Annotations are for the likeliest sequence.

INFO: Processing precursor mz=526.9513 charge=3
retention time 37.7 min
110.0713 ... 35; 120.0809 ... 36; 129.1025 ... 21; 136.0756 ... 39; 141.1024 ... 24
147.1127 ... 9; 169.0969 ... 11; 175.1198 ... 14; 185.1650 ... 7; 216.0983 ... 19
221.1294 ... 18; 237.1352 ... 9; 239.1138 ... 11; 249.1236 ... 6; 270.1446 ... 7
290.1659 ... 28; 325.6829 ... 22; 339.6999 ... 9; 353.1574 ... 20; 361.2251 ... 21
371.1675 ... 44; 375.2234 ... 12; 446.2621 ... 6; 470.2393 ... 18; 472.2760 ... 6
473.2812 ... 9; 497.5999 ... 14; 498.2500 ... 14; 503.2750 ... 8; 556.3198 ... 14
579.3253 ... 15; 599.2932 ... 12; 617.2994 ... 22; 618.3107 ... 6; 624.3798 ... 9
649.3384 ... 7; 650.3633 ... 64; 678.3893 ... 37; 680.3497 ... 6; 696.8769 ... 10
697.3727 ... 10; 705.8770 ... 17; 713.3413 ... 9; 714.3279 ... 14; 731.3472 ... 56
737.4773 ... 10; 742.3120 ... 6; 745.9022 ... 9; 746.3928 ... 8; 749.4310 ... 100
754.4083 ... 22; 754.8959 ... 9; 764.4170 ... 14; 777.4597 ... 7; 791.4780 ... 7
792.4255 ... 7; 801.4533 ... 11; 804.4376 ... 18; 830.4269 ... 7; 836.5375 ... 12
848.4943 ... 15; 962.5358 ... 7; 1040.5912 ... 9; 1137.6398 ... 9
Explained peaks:
y3	371.17
y4	470.24
y5	617.30
y6	731.35
y7	830.43
y11^2+	649.34
y12^2+	705.88
y13^2+	754.41
y13^3+	503.28
b2	169.10
b6	650.36
b6^2+	325.68
b7	749.43
b7^2+	375.22
b8	848.49
b9	962.54
y2-H2O	216.10
y3-H2O	353.16
y5-H2O	599.29
y6-H2O	713.34
y6-NH3	714.33
y12-H2O^2+	696.88
y12-NH3^2+	697.37
y13-NH3^2+	745.90
a2	141.10
internal VH	237.14
internal HT	239.11
internal NFVH	498.25
internal PIRPD	579.33
internal PIRPDV	678.39
imm(H)	110.07
imm(F)	120.08
Ranking:
1) APIRPDVVNFVHTN (confidence 99%)
Calculated mass: 1577.8314 Da | Mass error: +0.4 ppm | Matched intensity: 66% | Protein: Ribosomal protein L4 (RPL4, A0A8D3AUQ7) | Neutral mass: 1577.832 Da

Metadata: The biological material was derived from Scophthalmus maximus. Conditions of this sample: material: liver lipid droplets; time: 48 hours post-injection; treatment: PBS injection (control). Proteolysis was carried out with trypsin. Setup: Q Exactive HF, HCD.